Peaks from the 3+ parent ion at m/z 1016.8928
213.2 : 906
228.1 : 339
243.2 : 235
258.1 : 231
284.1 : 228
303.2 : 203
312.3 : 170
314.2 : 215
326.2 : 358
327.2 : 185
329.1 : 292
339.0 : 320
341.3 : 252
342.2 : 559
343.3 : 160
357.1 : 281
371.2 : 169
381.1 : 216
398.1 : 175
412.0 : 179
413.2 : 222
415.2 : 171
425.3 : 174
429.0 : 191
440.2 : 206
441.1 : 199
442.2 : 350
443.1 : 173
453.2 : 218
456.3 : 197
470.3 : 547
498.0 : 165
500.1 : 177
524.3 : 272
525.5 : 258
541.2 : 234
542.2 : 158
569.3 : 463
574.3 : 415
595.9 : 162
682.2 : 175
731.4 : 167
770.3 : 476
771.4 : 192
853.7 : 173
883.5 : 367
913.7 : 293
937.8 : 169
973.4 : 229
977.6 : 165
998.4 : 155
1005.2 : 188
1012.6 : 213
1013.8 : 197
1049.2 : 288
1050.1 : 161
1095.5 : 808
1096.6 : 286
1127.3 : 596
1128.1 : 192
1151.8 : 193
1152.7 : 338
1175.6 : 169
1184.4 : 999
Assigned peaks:
ion	m/z
b2	213.2
y2-H2O	228.1
y3	303.2
a3	314.2
b3	342.2
b4	413.2
y9++ or a5	442.2
b5	470.3
b6	569.3
y6	574.3
b7	682.2
y8	770.3
y8 isotope	771.4
y9	883.5
y17++ or b18++	913.7
b19++	977.6
y10	998.4
y20++	1049.2
y11	1095.5
y11 isotope	1096.6
y22++	1127.3
y23++	1184.4
Putative IDs:
#1 VLEAGVLNGVSAIFGM[+15.9949]HNKPDLPVGTIGVK - 99%
Elemental formula: C137H226N36O40S | Theoretical neutral mass: 3047.6478 Da | Share of listed intensity explained: 51% | Bond coverage: 14 of 29 | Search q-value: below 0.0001 | Protein match: N-acetylcysteine deacetylase (scmP, P54955)

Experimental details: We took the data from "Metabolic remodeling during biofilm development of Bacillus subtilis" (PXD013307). The sample derives from Bacillus subtilis subsp. subtilis NCIB 3610 = ATCC 6051 = DSM 10. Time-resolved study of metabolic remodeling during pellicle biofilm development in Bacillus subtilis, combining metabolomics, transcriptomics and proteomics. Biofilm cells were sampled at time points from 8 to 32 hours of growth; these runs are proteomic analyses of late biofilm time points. Sample details: strain: NCIB 3610; material: pellicle biofilm cells; time: 32 h. Peptides were generated by digestion with trypsin. Acquired with HCD fragmentation. Fragment tolerance: 0.5 m/z.